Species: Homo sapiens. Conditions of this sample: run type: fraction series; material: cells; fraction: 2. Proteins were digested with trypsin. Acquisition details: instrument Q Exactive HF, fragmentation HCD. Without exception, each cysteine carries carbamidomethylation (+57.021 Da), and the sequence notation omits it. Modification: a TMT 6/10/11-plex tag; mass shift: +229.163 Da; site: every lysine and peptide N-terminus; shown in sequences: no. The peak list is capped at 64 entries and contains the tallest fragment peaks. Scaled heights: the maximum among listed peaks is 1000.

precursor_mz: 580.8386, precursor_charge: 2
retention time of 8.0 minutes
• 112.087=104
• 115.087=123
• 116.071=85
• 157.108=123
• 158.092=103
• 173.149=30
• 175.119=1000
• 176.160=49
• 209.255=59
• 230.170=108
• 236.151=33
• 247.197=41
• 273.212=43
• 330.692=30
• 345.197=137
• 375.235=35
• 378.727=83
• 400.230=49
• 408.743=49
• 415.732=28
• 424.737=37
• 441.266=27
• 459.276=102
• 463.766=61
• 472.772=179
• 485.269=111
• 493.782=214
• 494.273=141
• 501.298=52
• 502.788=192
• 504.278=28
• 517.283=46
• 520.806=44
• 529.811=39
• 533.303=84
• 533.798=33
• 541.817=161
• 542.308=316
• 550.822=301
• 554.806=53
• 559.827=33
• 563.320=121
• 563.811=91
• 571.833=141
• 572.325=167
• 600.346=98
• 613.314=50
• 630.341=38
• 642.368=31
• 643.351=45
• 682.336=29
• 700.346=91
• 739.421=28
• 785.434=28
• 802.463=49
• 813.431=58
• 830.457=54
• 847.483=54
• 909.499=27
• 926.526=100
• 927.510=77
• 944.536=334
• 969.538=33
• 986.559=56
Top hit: DRESLRR
Certainty: strong
Modified residues: only the fixed ones | Elemental formula: C44[13C]4H86N17[15N]O15 | Calculated mass: 1159.6625 Da | Mass error: +0.2 ppm | Backbone bonds with an ion: 5 of 6 | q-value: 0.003
Peak annotations: {"175.119": "y1", "493.782": "b6 2+", "572.325": "p-NH3 2+", "571.833": "p-H2O 2+", "345.197": "b1", "157.108": "y1-H2O", "485.269": "b6-NH3 2+", "230.170": "tag ion", "112.087": "R-NH3 immonium", "158.092": "y1-NH3", "700.346": "b4-NH3", "813.431": "b5-NH3", "986.559": "b6", "830.457": "b5", "501.298": "b2", "613.314": "b3-NH3", "400.230": "y6-NH3 2+", "408.743": "y6 2+", "802.463": "a5", "643.351": "y5-NH3", "630.341": "b3", "969.538": "b6-NH3", "642.368": "y5-H2O", "330.692": "y5 2+", "415.732": "b5 2+"}